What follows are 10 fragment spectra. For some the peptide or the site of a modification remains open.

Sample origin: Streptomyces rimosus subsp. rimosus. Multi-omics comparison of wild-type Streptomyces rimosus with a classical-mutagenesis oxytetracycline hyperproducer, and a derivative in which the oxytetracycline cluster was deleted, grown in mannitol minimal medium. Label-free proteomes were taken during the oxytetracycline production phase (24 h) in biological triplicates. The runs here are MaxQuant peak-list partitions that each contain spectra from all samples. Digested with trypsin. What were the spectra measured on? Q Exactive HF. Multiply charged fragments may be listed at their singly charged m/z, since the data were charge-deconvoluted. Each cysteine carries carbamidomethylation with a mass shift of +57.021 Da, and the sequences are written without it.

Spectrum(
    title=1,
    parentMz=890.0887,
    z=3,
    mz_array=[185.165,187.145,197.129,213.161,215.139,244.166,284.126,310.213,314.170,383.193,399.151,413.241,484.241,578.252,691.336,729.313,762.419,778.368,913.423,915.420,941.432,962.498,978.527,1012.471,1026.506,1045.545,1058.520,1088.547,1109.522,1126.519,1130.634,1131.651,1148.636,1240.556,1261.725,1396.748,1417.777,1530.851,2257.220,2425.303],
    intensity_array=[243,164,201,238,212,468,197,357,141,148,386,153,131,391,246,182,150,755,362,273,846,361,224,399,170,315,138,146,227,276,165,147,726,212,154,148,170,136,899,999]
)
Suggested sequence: LTLIDNDKAEEWNNAYSLWCGR
P(correct): 90%
Other candidates: -
Neutral mass: 2667.244 Da
Peak assignments:
y4: 578.252
y5: 691.336
y6: 778.368
y7: 941.432
y8: 1012.471
y9: 1126.519
y10: 1240.556
b2: 215.139
b2-H2O: 197.129
b3-H2O: 310.213
a2: 187.145

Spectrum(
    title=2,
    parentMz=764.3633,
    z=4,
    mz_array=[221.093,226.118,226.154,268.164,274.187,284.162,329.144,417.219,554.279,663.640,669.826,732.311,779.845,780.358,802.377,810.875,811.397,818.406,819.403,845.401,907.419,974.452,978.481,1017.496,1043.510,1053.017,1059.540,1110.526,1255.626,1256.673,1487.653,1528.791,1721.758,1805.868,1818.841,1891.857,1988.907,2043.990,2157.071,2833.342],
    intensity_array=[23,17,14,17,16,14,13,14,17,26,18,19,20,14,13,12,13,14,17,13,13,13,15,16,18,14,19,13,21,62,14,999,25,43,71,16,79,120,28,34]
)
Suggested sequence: GYYGEDNVIPKPTPEEYKEITSGHGHH
P(correct): 90%
Other candidates: -
Neutral mass: 3053.424 Da
Peak assignments:
y7: 732.311
y8: 845.401
y9: 974.452
y14²⁺: 810.875
y16: 1818.841
y18: 2043.990
y19: 2157.071
b2: 221.093

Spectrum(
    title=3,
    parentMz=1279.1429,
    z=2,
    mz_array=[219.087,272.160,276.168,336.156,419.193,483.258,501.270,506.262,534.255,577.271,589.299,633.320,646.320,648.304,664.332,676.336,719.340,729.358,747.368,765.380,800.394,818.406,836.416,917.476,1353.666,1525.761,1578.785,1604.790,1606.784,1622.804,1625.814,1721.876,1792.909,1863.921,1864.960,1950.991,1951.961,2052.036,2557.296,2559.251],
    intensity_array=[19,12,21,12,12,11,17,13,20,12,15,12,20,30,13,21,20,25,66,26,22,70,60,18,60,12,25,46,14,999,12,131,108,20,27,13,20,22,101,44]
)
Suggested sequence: AVTYATSAAVPTAGTTAYNLVEETR
P(correct): 99%
Other candidates: -
Neutral mass: 2556.271 Da
Peak assignments:
y2: 276.168
y4: 534.255
y5: 633.320
y12: 1353.666
y14: 1525.761
y15: 1622.804
y16: 1721.876
y17: 1792.909
y19: 1950.991
y20: 2052.036
b3: 272.160
b5: 506.262
b8: 765.380
b9: 836.416
y15-H2O: 1604.790
b6-H2O: 589.299
b7-H2O: 676.336
b8-H2O: 747.368
b9-H2O: 818.406
b10-H2O: 917.476
precursor: 2557.296
int(TYA): 336.156

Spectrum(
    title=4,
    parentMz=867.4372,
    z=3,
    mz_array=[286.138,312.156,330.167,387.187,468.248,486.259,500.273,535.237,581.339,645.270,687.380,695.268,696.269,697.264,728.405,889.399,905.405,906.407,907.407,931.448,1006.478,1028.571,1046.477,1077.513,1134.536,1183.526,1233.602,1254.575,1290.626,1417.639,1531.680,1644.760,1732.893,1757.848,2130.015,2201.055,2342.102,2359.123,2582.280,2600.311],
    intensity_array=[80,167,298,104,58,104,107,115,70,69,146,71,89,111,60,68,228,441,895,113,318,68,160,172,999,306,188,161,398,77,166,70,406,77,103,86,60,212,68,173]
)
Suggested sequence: KLSAAGSEVLLNYAHDEDGALAAER
P(correct): 99%
Other candidates: -
Neutral mass: 2599.290 Da
Peak assignments:
y7: 687.380
y9: 931.448
y10: 1046.477
y11: 1183.526
y12: 1254.575
y13: 1417.639
y14: 1531.680
y15: 1644.760
y16: 1757.848
y20: 2130.015
y21: 2201.055
y23: 2359.123
y23-NH3: 2342.102
precursor: 2600.311

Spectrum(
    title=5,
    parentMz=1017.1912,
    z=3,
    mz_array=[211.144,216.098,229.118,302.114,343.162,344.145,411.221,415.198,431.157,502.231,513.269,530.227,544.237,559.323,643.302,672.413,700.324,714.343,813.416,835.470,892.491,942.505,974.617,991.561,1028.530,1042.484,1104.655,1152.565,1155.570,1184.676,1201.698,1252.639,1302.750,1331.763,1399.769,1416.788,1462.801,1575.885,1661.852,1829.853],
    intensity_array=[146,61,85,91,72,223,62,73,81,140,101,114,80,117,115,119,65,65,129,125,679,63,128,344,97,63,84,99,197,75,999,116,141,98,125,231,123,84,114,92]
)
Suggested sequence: VEDWLGIDNLYESVNTPLVGYLNNAIK
P(correct): 99%
Other candidates: -
Neutral mass: 3048.552 Da
Peak assignments:
y5: 559.323
y6: 672.413
y7: 835.470
y8: 892.491
y9: 991.561
y10: 1104.655
y11: 1201.698
y12: 1302.750
y13: 1416.788
b2: 229.118
b3: 344.145
b4: 530.227
b5: 643.302
b6: 700.324
b7: 813.416
b9: 1042.484
b10: 1155.570
y11-NH3: 1184.676
y13-NH3: 1399.769
a4: 502.231
int(PL): 211.144
int(NT): 216.098
int(DW): 302.114
int(IDN): 343.162
int(DWL): 415.198
int(EDW): 431.157
int(EDWL): 544.237

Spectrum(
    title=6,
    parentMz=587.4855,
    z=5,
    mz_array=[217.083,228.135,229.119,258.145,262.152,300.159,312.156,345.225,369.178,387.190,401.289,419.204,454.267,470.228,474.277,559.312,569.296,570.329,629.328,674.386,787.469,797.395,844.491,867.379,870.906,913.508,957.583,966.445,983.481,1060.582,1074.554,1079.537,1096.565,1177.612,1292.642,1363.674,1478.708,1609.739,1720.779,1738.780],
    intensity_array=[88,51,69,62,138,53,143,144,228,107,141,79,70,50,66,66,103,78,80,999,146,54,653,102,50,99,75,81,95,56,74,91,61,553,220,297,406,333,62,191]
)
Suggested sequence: WGIEHGFGVLVEMDADGSHRPEELPR
P(correct): 90%
Other candidates: -
Neutral mass: 2932.391 Da
Peak assignments:
y10: 1177.612
y11: 1292.642
y12: 1363.674
y13: 1478.708
y14: 1609.739
y15: 1738.780
b5²⁺: 312.156
b9: 983.481
b10: 1096.565
y15-H2O: 1720.779
int(GIE): 300.159

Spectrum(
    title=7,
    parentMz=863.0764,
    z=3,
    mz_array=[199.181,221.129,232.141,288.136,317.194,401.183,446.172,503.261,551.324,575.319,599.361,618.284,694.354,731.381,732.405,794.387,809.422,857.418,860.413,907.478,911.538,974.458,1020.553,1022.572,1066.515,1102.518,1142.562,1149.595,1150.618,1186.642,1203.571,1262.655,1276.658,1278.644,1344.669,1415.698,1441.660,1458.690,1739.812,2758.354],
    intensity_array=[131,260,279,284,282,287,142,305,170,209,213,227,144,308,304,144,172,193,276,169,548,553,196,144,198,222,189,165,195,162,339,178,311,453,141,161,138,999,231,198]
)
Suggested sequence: VWDVACDVALPSATQNELDADAAR
P(correct): 90%
Other candidates: -
Neutral mass: 2586.207 Da
Peak assignments:
y3: 317.194
y5: 503.261
y6: 618.284
y7: 731.381
y8: 860.413
y9: 974.458
y10: 1102.518
y11: 1203.571
y14: 1458.690
b3: 401.183
y14-NH3: 1441.660
int(DVAC): 446.172

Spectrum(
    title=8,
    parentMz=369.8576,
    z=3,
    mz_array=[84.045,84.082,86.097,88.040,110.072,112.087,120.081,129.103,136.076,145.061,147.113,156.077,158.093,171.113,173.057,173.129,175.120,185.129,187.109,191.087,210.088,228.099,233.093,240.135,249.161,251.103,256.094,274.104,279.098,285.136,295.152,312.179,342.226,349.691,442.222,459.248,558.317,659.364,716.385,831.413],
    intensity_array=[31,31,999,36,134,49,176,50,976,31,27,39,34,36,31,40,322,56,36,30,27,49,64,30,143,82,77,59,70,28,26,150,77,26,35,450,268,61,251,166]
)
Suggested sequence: LYDGTVFHR
P(correct): 99%
Other candidates: -
Neutral mass: 1106.551 Da
Peak assignments:
y1: 175.120
y2: 312.179
y3: 459.248
y4: 558.317
y5: 659.364
y6: 716.385
y7: 831.413
y1-NH3: 158.093
y2-NH3: 295.152
y3-NH3: 442.222
y6-H2O²⁺: 349.691
a2: 249.161
int(DG-CO): 145.061
int(DG): 173.057
int(YD-CO): 251.103
int(DGT-H2O): 256.094
int(DGT): 274.104
int(YD): 279.098
int(FH): 285.136
immonium L/I: 86.097
immonium D: 88.040
immonium H: 110.072
immonium R-NH3: 112.087
immonium F: 120.081
immonium Y: 136.076

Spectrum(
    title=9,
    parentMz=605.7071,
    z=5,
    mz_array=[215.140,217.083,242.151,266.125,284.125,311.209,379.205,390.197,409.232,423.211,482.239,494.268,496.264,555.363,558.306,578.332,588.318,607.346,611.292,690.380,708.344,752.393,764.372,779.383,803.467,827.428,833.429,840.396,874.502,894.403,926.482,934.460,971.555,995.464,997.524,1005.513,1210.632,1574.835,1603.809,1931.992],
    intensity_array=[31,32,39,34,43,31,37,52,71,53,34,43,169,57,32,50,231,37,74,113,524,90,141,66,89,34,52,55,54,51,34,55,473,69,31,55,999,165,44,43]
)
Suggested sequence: TATAHPGQVAAVAGFHPGFLVTDAPDSPHR
P(correct): 90%
Other candidates: -
Neutral mass: 3023.499 Da
Peak assignments:
y3: 409.232
y4: 496.264
y5: 611.292
y6: 708.344
y7: 779.383
y7²⁺: 390.197
y8: 894.403
y9: 995.464
b5: 482.239
b8: 764.372
b11: 1005.513
b13²⁺: 588.318
int(VAA): 242.151
int(DAP): 284.125

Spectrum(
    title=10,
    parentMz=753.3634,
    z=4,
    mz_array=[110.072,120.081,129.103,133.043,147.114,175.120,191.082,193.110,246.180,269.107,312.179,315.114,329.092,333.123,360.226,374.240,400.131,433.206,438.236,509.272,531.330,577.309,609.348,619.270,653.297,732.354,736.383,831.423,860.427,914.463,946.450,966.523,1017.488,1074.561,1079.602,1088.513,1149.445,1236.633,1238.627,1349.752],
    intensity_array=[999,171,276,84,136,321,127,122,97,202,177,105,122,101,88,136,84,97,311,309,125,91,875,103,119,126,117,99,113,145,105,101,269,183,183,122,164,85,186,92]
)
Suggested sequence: QDHNGFSHQDPGFVDHILNKDPHTVR
P(correct): 60%
Other candidates: -
Neutral mass: 3009.424 Da
Peak assignments:
y1: 175.120
y5: 609.348
y8: 966.523
y9: 1079.602
b3²⁺: 191.082
b10-NH3: 1149.445
immonium H: 110.072
immonium F: 120.081